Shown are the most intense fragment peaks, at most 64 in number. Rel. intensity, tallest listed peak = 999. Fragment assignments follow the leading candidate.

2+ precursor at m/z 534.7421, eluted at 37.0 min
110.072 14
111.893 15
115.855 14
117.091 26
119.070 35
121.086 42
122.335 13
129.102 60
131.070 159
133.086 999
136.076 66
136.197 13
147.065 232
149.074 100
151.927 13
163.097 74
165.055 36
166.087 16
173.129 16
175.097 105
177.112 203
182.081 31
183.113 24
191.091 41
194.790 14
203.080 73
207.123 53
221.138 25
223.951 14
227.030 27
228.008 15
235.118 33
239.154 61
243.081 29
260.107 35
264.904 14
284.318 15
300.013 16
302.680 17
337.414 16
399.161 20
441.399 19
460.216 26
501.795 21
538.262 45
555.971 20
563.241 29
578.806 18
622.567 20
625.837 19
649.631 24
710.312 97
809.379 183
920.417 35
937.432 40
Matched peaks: y1 +F (166.087); y4 +RSE (538.262); y6 +GD (710.312); y7 +V (809.379); y8 +Q (937.432); b2 +MQ (260.107); y8-NH3 (920.417); y8-H2O++ (460.216); b2-NH3 (243.081)
Match: MQVGDRSEF
Confidence in the match: 90%
Mods: none; Error: -0.9 ppm; Bond coverage: 5 of 8; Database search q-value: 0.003; Protein: Sodium-dependent phosphate transport protein 2B (SLC34A2, O95436); Precursor neutral mass: 1067.470 Da

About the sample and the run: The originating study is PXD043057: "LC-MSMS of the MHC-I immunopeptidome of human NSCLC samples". Sampled organism(s): Homo sapiens. The sample: material: lung tumor tissue; clinical group: non-small cell lung carcinoma; extract: MHC class I immunoprecipitation (W6/32), eluted peptides. Digestion protocol: none (no protease). Instrument | orbitrap.